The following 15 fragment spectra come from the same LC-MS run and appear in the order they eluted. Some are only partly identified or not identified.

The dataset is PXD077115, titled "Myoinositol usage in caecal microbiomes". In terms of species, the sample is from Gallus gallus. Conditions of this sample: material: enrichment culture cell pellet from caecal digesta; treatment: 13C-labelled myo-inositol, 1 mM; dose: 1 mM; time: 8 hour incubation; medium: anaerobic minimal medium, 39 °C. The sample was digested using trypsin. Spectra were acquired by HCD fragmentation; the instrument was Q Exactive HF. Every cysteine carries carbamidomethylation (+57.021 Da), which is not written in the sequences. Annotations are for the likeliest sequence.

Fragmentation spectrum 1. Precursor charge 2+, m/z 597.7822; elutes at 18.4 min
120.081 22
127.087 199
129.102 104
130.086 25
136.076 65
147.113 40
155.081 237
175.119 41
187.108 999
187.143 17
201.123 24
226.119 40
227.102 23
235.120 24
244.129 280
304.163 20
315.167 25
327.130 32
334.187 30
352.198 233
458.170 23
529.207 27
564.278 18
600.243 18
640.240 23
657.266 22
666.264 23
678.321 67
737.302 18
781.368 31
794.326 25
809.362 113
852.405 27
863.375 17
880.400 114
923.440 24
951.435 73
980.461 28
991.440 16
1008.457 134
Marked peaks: no ion series assigned
Matches: no reliable match

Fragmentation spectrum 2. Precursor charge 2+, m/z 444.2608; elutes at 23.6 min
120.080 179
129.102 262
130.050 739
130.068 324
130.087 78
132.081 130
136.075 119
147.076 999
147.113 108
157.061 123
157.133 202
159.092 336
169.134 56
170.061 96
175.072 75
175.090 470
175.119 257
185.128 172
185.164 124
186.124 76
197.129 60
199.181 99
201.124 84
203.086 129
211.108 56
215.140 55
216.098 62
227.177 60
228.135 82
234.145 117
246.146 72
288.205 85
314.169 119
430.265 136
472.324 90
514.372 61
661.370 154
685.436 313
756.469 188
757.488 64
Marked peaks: no ion series assigned
Matches: unassigned

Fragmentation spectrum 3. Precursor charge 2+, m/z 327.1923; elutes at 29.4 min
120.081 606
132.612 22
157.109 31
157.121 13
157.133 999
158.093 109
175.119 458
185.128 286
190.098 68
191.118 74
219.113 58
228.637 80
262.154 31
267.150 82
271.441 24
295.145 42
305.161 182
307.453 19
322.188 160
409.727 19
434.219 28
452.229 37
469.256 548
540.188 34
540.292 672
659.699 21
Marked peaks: no ion series assigned
Matches: unassigned

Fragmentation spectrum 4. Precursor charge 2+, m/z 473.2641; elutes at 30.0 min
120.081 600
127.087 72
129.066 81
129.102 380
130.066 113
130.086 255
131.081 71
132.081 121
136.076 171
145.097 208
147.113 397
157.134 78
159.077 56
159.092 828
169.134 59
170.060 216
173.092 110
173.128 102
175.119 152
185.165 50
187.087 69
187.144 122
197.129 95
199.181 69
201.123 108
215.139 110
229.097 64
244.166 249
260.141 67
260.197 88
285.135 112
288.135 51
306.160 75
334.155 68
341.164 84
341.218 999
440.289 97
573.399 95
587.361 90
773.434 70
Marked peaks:
ion	m/z
y1+	147.11
y2+	244.17
y3+	341.22
y4+	440.29
y5+	587.36
y6+	773.43
b2+	173.09
y1-H2O+	129.10
y1-NH3+	130.09
b3-H2O+	341.16
a2+	145.10
int VP-CO	169.13
int VP	197.13
int TW-CO	260.14
int TW	288.14
int WF-CO	306.16
int WF	334.16
F immonium	120.08
W immonium	159.09
Matches:
- ATWFVPPK: 0.95

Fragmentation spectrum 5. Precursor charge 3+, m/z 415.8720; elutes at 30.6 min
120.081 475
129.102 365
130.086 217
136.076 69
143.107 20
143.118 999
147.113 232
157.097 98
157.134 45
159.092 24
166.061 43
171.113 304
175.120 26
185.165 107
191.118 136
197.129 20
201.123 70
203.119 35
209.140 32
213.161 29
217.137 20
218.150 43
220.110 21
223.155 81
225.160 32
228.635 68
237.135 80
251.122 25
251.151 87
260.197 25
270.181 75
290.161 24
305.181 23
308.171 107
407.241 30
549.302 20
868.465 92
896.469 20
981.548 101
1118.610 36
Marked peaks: no ion series assigned
Matches: no reliable match

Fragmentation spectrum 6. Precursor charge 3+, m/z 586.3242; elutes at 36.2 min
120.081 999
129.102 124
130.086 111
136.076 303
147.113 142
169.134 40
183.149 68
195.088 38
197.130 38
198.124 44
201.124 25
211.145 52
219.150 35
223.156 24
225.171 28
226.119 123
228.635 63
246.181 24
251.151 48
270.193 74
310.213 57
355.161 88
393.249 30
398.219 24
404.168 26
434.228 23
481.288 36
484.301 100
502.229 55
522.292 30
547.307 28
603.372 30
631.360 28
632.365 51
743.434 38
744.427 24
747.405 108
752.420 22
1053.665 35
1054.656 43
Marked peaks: no ion series assigned
Matches: no peptide assigned

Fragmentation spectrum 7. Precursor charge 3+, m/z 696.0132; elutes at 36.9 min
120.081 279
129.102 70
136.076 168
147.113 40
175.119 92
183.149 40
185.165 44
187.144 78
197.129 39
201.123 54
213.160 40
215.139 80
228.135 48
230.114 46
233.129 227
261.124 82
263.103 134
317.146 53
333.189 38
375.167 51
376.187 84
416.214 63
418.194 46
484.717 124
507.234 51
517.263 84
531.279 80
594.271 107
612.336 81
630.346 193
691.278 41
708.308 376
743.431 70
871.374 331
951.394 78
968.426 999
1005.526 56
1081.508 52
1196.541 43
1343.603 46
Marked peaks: no ion series assigned
Matches: no confident match

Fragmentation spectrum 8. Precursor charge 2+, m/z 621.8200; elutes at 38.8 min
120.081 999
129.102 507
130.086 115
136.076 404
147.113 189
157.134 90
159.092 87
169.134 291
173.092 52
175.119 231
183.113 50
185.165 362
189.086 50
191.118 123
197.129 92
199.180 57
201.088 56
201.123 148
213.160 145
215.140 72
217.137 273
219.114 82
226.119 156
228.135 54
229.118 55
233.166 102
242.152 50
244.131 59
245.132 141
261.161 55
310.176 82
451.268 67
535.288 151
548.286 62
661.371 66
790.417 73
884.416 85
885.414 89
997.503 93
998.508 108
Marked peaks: no ion series assigned
Matches: no peptide assigned

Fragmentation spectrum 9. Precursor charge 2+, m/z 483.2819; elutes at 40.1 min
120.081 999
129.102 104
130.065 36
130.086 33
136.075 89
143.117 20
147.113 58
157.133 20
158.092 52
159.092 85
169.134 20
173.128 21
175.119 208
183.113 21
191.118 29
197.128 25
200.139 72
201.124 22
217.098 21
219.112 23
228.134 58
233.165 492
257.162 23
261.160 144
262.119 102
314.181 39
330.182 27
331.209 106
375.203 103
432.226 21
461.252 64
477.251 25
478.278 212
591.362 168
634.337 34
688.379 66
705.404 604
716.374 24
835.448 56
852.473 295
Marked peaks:
ion	m/z
y1+	175.12
y3+	331.21
y4+	478.28
y5+	591.36
y6+	705.40
y7+	852.47
b2+	261.16
b3+	375.20
y1-NH3+	158.09
y2-NH3+	257.16
y3-NH3+	314.18
y4-NH3+	461.25
y6-NH3+	688.38
y7-NH3+	835.45
a2+	233.17
int NL-CO	200.14
int NL	228.13
int FN	262.12
int NLFG	432.23
F immonium	120.08
Matches:
- IFNLFGVR: 0.98

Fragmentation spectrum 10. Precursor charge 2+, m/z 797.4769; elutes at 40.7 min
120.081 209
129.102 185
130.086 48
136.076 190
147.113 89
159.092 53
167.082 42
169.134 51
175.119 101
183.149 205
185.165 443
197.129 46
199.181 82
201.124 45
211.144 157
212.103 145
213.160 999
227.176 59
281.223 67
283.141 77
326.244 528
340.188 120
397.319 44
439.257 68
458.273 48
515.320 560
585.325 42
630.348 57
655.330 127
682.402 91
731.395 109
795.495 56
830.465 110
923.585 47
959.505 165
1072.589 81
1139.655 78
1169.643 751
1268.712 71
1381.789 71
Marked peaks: no ion series assigned
Matches: none found

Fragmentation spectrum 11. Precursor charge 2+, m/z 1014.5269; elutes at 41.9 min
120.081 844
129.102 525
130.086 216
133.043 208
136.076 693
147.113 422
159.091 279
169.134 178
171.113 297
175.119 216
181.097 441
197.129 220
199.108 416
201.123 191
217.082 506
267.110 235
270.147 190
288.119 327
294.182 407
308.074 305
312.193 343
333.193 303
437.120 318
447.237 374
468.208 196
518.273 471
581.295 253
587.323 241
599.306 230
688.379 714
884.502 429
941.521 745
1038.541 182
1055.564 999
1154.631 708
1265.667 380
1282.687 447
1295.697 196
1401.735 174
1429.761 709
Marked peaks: no ion series assigned
Matches: unknown

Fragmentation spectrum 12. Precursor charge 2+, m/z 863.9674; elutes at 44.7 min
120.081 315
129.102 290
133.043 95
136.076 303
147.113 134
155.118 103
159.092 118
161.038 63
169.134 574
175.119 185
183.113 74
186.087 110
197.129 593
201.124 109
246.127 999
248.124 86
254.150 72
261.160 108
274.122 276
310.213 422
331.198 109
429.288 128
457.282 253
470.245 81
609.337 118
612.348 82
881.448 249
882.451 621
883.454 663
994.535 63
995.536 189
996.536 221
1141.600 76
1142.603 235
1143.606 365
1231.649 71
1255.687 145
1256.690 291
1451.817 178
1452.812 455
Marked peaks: no ion series assigned
Matches: unknown

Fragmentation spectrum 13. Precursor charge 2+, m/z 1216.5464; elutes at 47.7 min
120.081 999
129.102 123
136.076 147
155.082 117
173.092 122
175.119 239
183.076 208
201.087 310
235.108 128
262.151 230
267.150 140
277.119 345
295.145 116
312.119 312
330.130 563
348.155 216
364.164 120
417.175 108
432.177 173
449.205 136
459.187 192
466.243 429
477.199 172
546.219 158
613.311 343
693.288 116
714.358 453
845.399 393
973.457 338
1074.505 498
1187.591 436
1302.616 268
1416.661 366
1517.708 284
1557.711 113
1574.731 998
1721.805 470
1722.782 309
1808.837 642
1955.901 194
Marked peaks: no ion series assigned
Matches: not identified

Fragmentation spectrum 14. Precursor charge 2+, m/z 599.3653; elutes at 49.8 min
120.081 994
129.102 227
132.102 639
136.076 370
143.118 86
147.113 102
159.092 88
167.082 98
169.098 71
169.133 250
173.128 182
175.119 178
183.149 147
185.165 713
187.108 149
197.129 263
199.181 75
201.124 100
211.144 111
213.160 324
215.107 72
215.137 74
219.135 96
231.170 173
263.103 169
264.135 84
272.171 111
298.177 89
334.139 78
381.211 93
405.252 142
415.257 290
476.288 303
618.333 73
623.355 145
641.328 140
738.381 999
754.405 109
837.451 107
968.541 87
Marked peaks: no ion series assigned
Matches: unassigned

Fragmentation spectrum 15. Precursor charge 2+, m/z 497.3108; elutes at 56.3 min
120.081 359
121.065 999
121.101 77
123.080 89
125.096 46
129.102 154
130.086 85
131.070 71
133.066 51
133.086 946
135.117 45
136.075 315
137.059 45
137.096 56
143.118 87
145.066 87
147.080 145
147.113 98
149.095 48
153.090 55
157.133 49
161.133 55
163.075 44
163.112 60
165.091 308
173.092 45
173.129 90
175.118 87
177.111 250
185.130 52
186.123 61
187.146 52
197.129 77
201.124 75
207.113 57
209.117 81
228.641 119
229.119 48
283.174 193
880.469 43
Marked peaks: no ion series assigned
Matches: unknown